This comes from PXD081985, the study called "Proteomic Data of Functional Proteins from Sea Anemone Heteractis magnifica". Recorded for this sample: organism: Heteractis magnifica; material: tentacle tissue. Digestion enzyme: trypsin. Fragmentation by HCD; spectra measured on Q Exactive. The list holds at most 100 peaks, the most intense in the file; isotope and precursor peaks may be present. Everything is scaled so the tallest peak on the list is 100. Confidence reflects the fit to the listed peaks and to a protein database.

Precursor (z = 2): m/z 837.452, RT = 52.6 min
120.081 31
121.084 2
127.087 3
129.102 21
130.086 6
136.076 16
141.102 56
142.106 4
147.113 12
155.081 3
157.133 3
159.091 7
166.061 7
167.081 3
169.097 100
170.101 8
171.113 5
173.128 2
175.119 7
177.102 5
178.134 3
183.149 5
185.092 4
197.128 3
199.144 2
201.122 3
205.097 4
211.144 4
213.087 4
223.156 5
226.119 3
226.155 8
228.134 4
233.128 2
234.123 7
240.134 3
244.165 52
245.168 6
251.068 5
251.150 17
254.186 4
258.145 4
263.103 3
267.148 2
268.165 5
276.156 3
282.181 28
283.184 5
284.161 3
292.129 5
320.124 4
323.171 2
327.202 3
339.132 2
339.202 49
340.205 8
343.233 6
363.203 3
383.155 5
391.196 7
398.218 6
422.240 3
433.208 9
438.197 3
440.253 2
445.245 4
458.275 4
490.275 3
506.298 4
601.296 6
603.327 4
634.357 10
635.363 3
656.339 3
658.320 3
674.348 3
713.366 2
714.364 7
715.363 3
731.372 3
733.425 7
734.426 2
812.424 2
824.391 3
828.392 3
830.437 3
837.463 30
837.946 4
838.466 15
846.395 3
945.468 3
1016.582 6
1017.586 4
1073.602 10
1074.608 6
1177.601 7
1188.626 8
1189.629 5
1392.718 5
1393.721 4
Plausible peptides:
- (+26)-AALGFDGPSVVGAYVPK	90%
PTMs: an acetaldehyde adduct on the N-terminus
Intensity explained: 71%
Cleavages seen: 12 of 16
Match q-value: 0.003
Observed mass: 1672.889 Da
Peak identities: 169.097 -> b2, 141.102 -> a2, 244.165 -> y2, 339.202 -> b4, 120.081 -> imm F, 282.181 -> b3, 129.102 -> y1-18, 136.076 -> imm Y, 147.113 -> y1, 1073.602 -> y11, 634.357 -> y6, 433.208 -> int LGFD, 1188.626 -> y12, 340.205 -> b4 isotope, 226.155 -> y2-18, 170.101 -> b2 isotope, 391.196 -> int VGAY, 733.425 -> y7, 1074.608 -> y11 isotope, 343.233 -> y3, 245.168 -> y2 isotope, 1016.582 -> y10, 130.086 -> y1-17, 601.296 -> b6, 292.129 -> int GAY, 1392.718 -> y14, 1189.629 -> y12 isotope, 177.102 -> int GF-28, 283.184 -> b3 isotope, 171.113 -> int LG, 185.092 -> int PS, 1017.586 -> y10 isotope, 228.134 -> int VGA, 1393.721 -> y14 isotope, 142.106 -> a2 isotope, 205.097 -> int GF, 254.186 -> a3, 506.298 -> y4, 320.124 -> int GFD, 263.103 -> int FD, 197.128 -> int VP, 635.363 -> y6 isotope, 127.087 -> int GP-28, 824.391 -> b9-18, 284.161 -> int PSV, 658.320 -> b7, 167.081 -> int PS-18, 327.202 -> int VVGA, 155.081 -> int GP, 734.426 -> y7 isotope, 440.253 -> int PSVVG, 199.144 -> int VV, 121.084 -> imm F isotope